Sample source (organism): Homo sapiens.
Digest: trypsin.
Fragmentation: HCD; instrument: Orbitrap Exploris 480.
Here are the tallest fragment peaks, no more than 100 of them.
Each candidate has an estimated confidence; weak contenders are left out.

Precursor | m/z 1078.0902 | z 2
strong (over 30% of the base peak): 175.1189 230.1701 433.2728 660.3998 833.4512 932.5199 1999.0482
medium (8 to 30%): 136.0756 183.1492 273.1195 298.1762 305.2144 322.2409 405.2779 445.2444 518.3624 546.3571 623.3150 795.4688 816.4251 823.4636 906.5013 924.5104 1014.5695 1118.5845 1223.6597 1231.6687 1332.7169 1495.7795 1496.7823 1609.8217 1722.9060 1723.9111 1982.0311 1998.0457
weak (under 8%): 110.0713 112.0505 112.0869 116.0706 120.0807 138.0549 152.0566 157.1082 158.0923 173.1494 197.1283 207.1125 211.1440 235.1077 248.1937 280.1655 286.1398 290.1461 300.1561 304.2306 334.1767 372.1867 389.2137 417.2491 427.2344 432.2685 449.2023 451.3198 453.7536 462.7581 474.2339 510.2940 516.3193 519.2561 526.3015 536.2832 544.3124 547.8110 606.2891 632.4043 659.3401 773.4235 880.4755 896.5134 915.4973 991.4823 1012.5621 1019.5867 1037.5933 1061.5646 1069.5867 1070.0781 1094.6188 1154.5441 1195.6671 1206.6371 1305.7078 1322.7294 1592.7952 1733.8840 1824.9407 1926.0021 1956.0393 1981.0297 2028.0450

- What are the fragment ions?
  175.12 is y1 +R, 290.15 is y2 +D, 389.21 is y3 +V, 536.28 is y4 +F, 623.32 is y5 +S, 833.45 is y7 +PI, 932.52 is y8 +V, 1061.56 is y9 +E, 1118.58 is y10 +G, 1231.67 is y11 +I, 1332.72 is y12 +T, 1495.78 is y13 +Y, 1609.82 is y14 +N, 1722.91 is y15 +L, 433.27 is b1 +[TMTpro]-Q, 546.36 is b2 +L, 660.40 is b3 +N, 823.46 is b4 +Y, 924.51 is b5 +T, 1037.59 is b6 +I, 1094.62 is b7 +G, 1223.66 is b8 +E, 1322.73 is b9 +V, 157.11 is y1-H2O, 158.09 is y1-NH3, 273.12 is y2-NH3, 372.19 is y3-NH3, 519.26 is y4-NH3, 606.29 is y5-NH3, 816.43 is y7-NH3, 915.50 is y8-NH3, 1592.80 is y14-NH3, 906.50 is b5-H2O, 1019.59 is b6-H2O, 1206.64 is b8-NH3, 1305.71 is b9-NH3, 405.28 is a1, 518.36 is a2, 632.40 is a3, 795.47 is a4, 896.51 is a5, 1195.67 is a8, 183.15 is internal PI-CO, 197.13 is internal VP, 207.11 is internal SF-CO, 211.14 is internal PI, 235.11 is internal SF, 280.17 is internal PIS-H2O, 286.14 is internal GEV, 298.18 is internal PIS, 300.16 is internal IGE, 334.18 is internal SFV, 445.24 is internal PISF, 449.20 is internal SFVD, 544.31 is internal PISFV, 659.34 is internal PISFVD, 112.09 is imm. R-NH3, 120.08 is imm. F, 136.08 is imm. Y, 305.21 is whole tag, 1496.78 is y13 isotope, 1723.91 is y15 isotope

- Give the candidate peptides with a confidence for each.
  [TMTpro]-QLNYTIGEVPISFVDR
Reliability: 99%
Other possibilities: none close